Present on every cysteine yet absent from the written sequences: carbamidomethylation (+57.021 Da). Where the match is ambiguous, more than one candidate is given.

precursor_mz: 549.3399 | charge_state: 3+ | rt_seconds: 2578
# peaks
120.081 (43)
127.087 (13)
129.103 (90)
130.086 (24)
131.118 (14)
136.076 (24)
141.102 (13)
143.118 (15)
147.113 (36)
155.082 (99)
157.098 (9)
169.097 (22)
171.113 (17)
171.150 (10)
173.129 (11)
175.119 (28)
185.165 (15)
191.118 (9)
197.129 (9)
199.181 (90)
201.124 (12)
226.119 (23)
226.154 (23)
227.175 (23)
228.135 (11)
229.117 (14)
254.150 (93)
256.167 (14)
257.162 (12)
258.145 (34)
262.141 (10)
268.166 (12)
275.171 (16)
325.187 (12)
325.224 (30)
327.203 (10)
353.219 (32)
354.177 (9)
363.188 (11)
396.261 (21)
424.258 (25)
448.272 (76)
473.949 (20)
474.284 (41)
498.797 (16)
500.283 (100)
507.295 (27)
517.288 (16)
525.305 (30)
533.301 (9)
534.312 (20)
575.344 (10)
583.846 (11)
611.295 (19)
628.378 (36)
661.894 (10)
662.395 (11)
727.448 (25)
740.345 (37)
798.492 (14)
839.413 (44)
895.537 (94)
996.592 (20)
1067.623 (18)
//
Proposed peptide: LIPGVVATPAVKPQQK (prob. 99%)
Precursor mass error: +3.2 ppm; Cleavages seen: 12 of 15; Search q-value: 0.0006; From protein: Uncharacterized protein (PANT1444_LOCUS19509, A0A7S0I1X1); Neutral mass: 1644.998 Da
Annotation: 147.113 -> y1, 275.171 -> y2, 500.283 -> y4, 628.378 -> y5, 727.448 -> y6, 798.492 -> y7, 895.537 -> y8, 448.272 -> y8++, 996.592 -> y9, 498.797 -> y9++, 1067.623 -> y10, 534.312 -> y10++, 583.846 -> y11++, 661.894 -> y13++, 473.949 -> y14+++, 227.175 -> b2, 129.103 -> y1-H2O, 130.086 -> y1-NH3, 257.162 -> y2-H2O, 258.145 -> y2-NH3, 525.305 -> y10-H2O++, 199.181 -> a2, 127.087 -> int. PG-CO, 141.102 -> int. PA-CO, 143.118 -> int. VA-CO, 155.082 -> int. PG, 157.098 -> int. GV, 169.097 -> int. PA, 171.113 -> int. VA, 226.119 -> int. PQ, 226.154 -> int. KP, 254.150 -> int. PGV, 256.167 -> int. GVV, 268.166 -> int. IPG, 325.224 -> int. VKP, 327.203 -> int. GVVA, 353.219 -> int. PGVV, 354.177 -> int. PQQ, 396.261 -> int. PAVK, 424.258 -> int. PGVVA, 662.395 -> y13++ iso1

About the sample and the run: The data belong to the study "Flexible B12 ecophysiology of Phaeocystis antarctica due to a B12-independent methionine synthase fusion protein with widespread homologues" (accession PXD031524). Material from Phaeocystis antarctica was analysed. Enzyme: trypsin. Mass spectrometer: Q Exactive.